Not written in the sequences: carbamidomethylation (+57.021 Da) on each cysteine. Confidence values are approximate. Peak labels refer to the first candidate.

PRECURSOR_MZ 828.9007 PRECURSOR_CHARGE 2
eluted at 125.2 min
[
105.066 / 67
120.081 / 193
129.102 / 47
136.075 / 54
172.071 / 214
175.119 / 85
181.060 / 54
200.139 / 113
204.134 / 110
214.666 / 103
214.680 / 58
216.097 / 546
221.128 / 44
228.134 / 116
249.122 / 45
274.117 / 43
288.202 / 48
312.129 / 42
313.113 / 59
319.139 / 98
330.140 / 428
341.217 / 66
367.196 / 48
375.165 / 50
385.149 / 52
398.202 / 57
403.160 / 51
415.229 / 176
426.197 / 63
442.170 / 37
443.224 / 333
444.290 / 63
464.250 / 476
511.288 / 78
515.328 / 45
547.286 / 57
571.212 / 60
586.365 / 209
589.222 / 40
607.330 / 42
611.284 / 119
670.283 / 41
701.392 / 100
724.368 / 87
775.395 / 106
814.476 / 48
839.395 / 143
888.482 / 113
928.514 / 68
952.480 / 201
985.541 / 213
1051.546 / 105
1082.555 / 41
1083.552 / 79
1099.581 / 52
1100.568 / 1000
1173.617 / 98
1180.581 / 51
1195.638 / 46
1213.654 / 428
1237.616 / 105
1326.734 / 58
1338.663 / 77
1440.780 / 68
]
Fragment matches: 204.134 = y(2)+ +GK, 367.196 = y(3)+ +Y, 464.250 = y(4)+ +P, 611.284 = y(5)+ +M(+15.99), 724.368 = y(6)+ +I, 839.395 = y(7)+ +D, 952.480 = y(8)+ +I, 1051.546 = y(9)+ +V, 1180.581 = y(10)+ +E, 1237.616 = y(11)+ +G, 1338.663 = y(12)+ +T, 172.071 = b(2)+ +GN, 319.139 = b(3)+ +F, 129.102 = y(1)-H2O+, 547.286 = y(5)-CH4SO+, 775.395 = y(7)-CH4SO+, 888.482 = y(8)-CH4SO+, 1173.617 = y(11)-CH4SO+, 403.160 = b(4)-NH3+, 589.222 = b(6)-NH3+, 120.081 = imm(F), 136.075 = imm(Y)
Hits:
* GNFTGEVIDIM(+15.99)PYGK (almost certain)
PTMs: oxidation on M11
Calculated monoisotopic mass: 1655.7865 Da
Share of listed intensity explained: 32%
Bond coverage: 12 of 14
Neutral mass: 1655.787 Da
Stretches of unproven order: G1-N2, G14-K15

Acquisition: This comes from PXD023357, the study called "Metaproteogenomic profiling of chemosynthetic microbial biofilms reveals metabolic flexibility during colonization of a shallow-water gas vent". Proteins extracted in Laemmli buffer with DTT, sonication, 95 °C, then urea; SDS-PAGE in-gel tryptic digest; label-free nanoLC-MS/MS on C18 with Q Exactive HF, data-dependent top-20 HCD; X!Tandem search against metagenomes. Digested with trypsin.